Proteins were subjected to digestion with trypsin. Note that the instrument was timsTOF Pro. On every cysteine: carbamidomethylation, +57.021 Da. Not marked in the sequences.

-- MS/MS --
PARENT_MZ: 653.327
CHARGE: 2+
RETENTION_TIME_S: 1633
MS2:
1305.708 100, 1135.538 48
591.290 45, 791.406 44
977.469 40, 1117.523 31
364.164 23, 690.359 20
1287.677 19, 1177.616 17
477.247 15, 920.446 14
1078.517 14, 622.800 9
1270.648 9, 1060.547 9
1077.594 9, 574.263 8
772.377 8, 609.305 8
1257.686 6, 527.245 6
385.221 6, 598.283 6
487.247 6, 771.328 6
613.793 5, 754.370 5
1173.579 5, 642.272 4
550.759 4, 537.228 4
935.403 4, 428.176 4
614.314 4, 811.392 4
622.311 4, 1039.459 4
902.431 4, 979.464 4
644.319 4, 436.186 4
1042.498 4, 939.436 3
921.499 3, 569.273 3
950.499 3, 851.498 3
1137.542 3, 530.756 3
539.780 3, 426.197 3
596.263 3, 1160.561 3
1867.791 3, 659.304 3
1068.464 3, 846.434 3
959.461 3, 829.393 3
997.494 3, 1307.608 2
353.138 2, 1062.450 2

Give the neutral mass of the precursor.
1304.639 Da, where the mass equals 2 times (m/z − 1.00728).

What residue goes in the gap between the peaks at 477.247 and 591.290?
The residue mass of asparagine (N) is 114.043, which matches the gap of 114.043.

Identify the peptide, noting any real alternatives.
AVGTGETVNIGCK [confident, 99%]

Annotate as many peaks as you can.
364.164 y3; 477.247 y4; 530.756 y10-H2O++; 574.263 y5-NH3; 591.290 y5; 598.283 b7-H2O; 644.319 parent-H2O++; 690.359 y6; 791.406 y7; 811.392 b9-H2O; 902.431 y8-H2O; 920.446 y8; 959.461 y9-H2O; 977.469 y9; 1078.517 y10; 1117.523 y11-H2O; 1135.538 y11

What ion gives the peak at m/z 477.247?
m/z 477.247 is y4: the last 4 residues (IGCK), charge 1+.

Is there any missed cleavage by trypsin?
No.